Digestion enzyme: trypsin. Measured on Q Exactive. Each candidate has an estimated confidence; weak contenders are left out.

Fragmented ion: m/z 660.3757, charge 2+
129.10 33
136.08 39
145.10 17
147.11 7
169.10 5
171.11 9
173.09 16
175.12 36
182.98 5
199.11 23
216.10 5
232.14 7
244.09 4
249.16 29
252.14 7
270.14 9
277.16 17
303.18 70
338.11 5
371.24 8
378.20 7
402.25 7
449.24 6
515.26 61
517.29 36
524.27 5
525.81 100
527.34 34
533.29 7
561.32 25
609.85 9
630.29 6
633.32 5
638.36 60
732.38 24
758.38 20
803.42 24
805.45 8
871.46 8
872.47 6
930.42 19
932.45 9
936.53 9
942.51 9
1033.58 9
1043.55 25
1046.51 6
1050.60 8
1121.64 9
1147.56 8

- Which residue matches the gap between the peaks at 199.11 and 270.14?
  Observed 71.03, residue mass 71.04, matched to alanine (A).

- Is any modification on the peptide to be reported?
  Negative.

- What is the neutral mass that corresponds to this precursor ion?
  It is 1318.737 Da, since (m/z − 1.00728) × 2 gives that value.

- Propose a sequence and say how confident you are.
  TPAPPTIDRPVR (99%)

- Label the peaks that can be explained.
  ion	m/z
y9++	525.81
y9-NH3++	517.29
y1+	175.12
y4+	527.34
y10++	561.32
b2+	199.11
b3+	270.14
a2+	171.11
y9-NH3+	1033.58
y8-NH3+	936.53
y10+	1121.64
y11++	609.85
y9+	1050.60
y3+	371.24
b3-H2O+	252.14
internal-PPTID	524.27
Likely interfering peptide: TATNEAAQMGIGR [z=2] - b2+ 173.09, y2+ 232.14, y4+ 402.25, y5+ 533.29, y7+ 732.38, y8+ 803.42, y10+ 1046.51, y11+ 1147.56